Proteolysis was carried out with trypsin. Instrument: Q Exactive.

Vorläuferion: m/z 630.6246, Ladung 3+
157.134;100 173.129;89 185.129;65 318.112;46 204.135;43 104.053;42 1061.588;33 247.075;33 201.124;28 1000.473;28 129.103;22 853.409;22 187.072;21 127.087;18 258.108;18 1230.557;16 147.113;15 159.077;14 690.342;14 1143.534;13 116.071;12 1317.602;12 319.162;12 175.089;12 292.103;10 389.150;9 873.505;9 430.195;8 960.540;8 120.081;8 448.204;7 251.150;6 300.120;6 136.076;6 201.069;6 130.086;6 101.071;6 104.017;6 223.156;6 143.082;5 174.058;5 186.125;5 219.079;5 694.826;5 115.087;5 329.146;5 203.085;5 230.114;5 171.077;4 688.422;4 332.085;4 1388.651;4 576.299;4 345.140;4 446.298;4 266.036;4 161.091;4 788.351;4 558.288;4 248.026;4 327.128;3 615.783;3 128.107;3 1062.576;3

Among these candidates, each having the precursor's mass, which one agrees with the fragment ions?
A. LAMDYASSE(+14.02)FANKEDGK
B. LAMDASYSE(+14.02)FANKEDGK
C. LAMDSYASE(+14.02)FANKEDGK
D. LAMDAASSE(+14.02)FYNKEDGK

LAMDAASSE(+14.02)FYNKEDGK, listed as D. Matched b and y ions: 7 for A, 9 for B, 7 for C and 15 for D.

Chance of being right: 90%
Ions assigned:
m/z 104.05: imm M
m/z 115.09: AA-CO internal
m/z 120.08: imm F
m/z 129.10: y1-H2O
m/z 130.09: y1-NH3
m/z 136.08: imm Y
m/z 143.08: AA internal
m/z 147.11: y1
m/z 157.13: a2
m/z 159.08: AS internal
m/z 175.09: AM-CO internal
m/z 185.13: b2
m/z 186.13: y2-H2O
m/z 187.07: DA internal
m/z 203.09: AM internal
m/z 204.14: y2
m/z 219.08: MD-CO internal
m/z 230.11: AAS internal
m/z 247.08: MD internal
m/z 258.11: DAA internal
m/z 318.11: AMD internal
m/z 319.16: y3
m/z 345.14: DAAS internal
m/z 389.15: AMDA internal
m/z 430.20: y4-H2O
m/z 448.20: y4
m/z 558.29: y5-H2O
m/z 576.30: y5
m/z 615.78: y10(2+)
m/z 690.34: y6
m/z 694.83: y12(2+)
m/z 853.41: y7
m/z 1000.47: y8
m/z 1143.53: y9
m/z 1230.56: y10
m/z 1317.60: y11
m/z 1388.65: y12